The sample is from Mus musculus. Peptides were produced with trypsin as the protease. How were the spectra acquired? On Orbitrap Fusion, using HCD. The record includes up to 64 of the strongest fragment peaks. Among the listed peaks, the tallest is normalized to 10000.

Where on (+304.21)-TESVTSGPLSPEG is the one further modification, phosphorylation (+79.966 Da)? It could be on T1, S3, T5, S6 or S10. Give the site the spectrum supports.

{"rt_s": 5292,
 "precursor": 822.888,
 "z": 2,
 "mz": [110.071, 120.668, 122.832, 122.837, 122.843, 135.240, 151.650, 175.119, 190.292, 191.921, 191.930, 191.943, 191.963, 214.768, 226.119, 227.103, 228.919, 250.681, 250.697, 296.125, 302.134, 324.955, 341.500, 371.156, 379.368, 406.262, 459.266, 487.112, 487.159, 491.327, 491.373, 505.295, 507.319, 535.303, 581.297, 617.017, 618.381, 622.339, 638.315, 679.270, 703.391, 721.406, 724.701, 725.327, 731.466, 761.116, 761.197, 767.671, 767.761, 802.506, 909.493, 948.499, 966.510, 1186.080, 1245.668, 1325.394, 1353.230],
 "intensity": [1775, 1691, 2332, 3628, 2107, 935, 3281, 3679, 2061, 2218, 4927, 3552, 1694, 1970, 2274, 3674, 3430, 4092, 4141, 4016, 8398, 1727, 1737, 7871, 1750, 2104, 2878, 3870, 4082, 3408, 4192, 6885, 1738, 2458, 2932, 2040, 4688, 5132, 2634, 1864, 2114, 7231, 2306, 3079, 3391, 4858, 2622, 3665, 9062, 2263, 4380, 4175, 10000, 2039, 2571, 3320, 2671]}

Localization to S10 is in line with y6 at 679.270, b6 at 909.493 and b7 at 966.510; localization to S6 is not. The assignment to S10 agrees with y6 at 679.270, b6 at 909.493 and b7 at 966.510, while the assignment to T5 does not. Putting the modification on S10 matches b3 at 622.339, b4 at 721.406 and b7 at 966.510; putting it on S3 does not. Localized to S10: (+304.21)-TESVTSGPLS(+79.97)PEG.

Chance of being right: 0.99
Assignments: {"302.134": "y3", "371.156": "y4-H3PO4", "406.262": "b1", "507.319": "a2", "535.303": "b2", "581.297": "y6-H3PO4", "622.339": "b3", "638.315": "y7-H3PO4", "679.270": "y6", "703.391": "b4-H2O", "721.406": "b4", "909.493": "b6", "948.499": "b7-H2O", "966.510": "b7", "1245.668": "b10-H3PO4"}